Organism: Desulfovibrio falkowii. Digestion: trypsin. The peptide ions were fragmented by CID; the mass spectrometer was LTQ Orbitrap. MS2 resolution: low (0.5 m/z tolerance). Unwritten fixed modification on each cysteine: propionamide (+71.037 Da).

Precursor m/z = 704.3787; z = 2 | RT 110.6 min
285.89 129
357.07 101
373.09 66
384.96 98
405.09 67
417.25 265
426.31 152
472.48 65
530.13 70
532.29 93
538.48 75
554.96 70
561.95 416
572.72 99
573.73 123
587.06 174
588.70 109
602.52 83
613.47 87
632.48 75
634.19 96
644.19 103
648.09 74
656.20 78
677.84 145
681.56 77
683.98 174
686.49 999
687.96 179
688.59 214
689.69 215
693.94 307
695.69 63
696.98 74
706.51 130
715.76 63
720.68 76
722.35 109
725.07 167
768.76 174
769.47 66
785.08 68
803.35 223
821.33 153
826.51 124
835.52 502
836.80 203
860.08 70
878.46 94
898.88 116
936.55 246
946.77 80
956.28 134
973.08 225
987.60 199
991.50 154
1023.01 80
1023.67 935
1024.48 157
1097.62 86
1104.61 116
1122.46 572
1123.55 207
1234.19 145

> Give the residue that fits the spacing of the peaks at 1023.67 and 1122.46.
A gap of 98.79 fits valine (V), residue mass 99.07.

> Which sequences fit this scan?
1. EGVVSTFTGIIER (99%)

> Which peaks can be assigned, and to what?
417.25 is y3 | 530.13 is y4 | 688.59 is y6 | 835.52 is y7 | 936.55 is y8 | 1023.67 is y9 | 1122.46 is y10 | 561.95 is y10²⁺ | 384.96 is b4 | 472.48 is b5 | 821.33 is b8 | 878.46 is b9 | 991.50 is b10 | 1104.61 is b11 | 803.35 is b8-H2O | 357.07 is a4 | 1024.48 is y9+i | 1123.55 is y10+i

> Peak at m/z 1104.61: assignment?
Identity of m/z 1104.61: b11 - the first 11 residues (EGVVSTFTGII), charge 1+.

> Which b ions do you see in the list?
b4, b5, b8, b9, b10 and b11.

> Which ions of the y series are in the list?
y3, y4, y6, y7, y8, y9 and y10.